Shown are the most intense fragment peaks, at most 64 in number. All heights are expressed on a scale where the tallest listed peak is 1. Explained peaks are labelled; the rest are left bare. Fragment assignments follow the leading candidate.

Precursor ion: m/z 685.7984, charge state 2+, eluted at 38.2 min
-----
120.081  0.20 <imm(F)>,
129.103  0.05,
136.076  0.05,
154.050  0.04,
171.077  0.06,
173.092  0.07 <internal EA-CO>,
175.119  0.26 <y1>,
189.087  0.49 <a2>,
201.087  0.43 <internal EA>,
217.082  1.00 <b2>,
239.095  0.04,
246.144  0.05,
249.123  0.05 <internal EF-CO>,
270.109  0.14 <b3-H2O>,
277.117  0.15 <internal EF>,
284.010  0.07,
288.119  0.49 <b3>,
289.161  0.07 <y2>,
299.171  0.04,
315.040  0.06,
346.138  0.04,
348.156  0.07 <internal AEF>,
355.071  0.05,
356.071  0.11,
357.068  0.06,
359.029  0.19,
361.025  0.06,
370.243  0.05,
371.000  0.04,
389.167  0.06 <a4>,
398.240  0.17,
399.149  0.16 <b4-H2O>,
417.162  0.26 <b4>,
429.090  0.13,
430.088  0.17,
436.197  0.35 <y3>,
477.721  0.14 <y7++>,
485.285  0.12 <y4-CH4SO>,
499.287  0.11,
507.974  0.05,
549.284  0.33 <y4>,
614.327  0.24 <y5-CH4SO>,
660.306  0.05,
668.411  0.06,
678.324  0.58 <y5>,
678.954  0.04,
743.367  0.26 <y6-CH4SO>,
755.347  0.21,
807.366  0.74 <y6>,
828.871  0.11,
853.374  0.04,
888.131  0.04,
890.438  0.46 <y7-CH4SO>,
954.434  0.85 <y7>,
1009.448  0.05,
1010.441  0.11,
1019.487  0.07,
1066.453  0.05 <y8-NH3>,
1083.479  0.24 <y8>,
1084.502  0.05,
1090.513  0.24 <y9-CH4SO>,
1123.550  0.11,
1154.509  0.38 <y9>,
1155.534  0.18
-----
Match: SEAEFEEIM(+15.99)NR
Est. probability: 99%
Error: +0.2 ppm | Matched intensity: 76% | Protein: Cleavage and polyadenylation specificity factor subunit 6 (CPSF6, Q16630) | Protein's organism: Homo sapiens | Observed mass: 1369.582 Da | Order not fixed by the main ion series: S1-E2

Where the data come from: Species sampled: Homo sapiens. Fragmentation method: HCD.